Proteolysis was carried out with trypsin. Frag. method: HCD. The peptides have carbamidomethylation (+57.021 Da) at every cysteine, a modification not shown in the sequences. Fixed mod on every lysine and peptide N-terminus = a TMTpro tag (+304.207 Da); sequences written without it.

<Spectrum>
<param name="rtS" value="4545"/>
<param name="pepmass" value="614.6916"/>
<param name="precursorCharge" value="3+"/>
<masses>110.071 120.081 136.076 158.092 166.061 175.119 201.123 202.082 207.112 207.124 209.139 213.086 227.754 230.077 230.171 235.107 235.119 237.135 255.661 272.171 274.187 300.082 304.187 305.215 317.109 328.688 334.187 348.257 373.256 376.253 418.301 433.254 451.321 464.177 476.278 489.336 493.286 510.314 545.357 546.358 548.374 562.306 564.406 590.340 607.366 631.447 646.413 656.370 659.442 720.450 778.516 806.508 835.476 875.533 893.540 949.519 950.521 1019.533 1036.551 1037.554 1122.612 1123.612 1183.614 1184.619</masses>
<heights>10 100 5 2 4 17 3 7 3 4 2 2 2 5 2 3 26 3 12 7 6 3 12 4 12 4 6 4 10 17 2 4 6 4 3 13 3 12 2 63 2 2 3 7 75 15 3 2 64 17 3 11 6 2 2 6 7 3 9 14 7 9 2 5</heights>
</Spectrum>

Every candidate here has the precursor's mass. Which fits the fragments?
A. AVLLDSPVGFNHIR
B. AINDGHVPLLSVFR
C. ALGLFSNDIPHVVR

Answer C: ALGLFSNDIPHVVR.

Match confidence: high
Marked peaks: y_1 175.119, y_2 274.187, y_3 373.256, y_4 510.314, y_4 2+ 255.661, y_5 607.366, y_5 2+ 304.187, y_6 720.450, y_7 835.476, y_8 949.519, y_9 1036.551, y_10 1183.614, b_1 376.253, b_2 489.336, b_3 546.358, b_4 659.442, b_5 806.508, b_6 893.540, b_8 1122.612, y_1-NH3 158.092, y_4-NH3 493.286, y_5-NH3 590.340, y_9-NH3 1019.533, b_6-H2O 875.533, a_1 348.257, a_4 631.447, a_5 778.516, internal SN 202.082, internal FS-CO 207.112, internal PH-CO 207.124, internal HV-CO 209.139, internal ND 230.077, internal FS 235.107, internal PH 235.119, internal HV 237.135, internal SND 317.109, internal PHV 334.187, internal PHVV 433.254, internal FSND 464.177, H immonium 110.071, F immonium 120.081, intact tag 305.215, b_8 13C 1123.612